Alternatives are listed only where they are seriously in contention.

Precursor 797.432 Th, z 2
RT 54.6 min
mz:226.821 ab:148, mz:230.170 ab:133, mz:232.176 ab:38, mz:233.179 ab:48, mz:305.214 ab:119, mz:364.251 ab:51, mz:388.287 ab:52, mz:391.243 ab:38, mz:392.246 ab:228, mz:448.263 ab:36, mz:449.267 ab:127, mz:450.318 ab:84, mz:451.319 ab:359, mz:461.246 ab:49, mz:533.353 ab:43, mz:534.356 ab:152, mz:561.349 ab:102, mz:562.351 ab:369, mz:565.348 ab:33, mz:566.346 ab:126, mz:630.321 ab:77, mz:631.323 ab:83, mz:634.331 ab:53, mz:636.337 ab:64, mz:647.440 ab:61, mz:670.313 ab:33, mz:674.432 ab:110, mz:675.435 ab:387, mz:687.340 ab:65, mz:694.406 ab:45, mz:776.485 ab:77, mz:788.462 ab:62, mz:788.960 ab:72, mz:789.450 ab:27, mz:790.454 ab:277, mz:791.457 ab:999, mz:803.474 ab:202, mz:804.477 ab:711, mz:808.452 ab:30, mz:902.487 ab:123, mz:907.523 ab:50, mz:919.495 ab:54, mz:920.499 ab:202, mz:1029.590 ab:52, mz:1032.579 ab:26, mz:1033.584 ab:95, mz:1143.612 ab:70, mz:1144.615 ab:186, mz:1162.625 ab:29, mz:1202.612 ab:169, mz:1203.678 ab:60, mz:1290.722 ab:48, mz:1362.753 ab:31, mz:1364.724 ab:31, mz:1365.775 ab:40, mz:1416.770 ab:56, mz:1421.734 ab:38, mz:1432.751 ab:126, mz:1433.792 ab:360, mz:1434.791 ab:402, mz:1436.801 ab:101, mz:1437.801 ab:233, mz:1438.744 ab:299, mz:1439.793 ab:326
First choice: (tmtpro)-SPAFTVPESAQR (90%)
PTMs: a TMTpro tag on the N-terminus; Neutral mass: 1592.849 Da; Order taken from the database: P2-T5, P7-E8, S9-R12
Ions assigned:
461.246	y4
687.340	y6
1202.612	y11
392.246	b1
808.452	b5
907.523	b6
670.313	y6-17
364.251	a1
305.214	intact tag
Probably co-isolated: (tmtpro)-SGLIEPQDK(tmtpro)/2 at m/z 797.97, with b2 449.267, y1 451.319, b3 562.351, y2 566.346, b4 675.435, y3 694.406, y4 791.457, b5 804.477, y5 920.499, b7 1029.590, y6 1033.584, b8 1144.615

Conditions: The proteins were cleaved with trypsin. Measured on Orbitrap Fusion Lumos.